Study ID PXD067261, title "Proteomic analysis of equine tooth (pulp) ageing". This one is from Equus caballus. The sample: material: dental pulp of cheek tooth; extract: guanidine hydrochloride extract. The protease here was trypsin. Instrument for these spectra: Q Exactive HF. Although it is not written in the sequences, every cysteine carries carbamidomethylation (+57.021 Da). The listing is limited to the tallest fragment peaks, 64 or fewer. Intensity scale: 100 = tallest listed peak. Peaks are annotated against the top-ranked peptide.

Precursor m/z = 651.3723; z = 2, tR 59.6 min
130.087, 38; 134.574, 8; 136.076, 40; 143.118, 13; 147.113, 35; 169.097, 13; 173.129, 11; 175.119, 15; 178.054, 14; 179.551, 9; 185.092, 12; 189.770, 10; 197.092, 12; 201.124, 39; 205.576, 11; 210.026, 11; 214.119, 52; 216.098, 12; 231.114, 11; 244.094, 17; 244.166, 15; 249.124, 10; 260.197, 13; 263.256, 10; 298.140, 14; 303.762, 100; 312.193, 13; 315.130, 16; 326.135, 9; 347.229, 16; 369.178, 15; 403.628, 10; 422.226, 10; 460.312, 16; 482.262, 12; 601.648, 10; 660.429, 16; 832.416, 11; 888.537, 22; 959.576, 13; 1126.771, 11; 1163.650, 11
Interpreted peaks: 147.113 (y1), 260.197 (y2), 347.229 (y3), 460.312 (y4), 660.429 (y6), 888.537 (y8), 959.576 (y9), 214.119 (b2), 130.087 (y1-NH3), 197.092 (b2-NH3), 326.135 (b3-NH3), 315.130 (NEA internal)
Sequence: VNEAVESLLSLK 0.99
Chemical formula: C57H100N14O20
Calculated monoisotopic mass: 1300.7238 Da
Error: +4.8 ppm
Bond coverage: 8 of 11
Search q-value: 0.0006
Measured neutral mass: 1300.730 Da
Order not fixed by the main ion series: V1-N2, V5-E6, S7-L8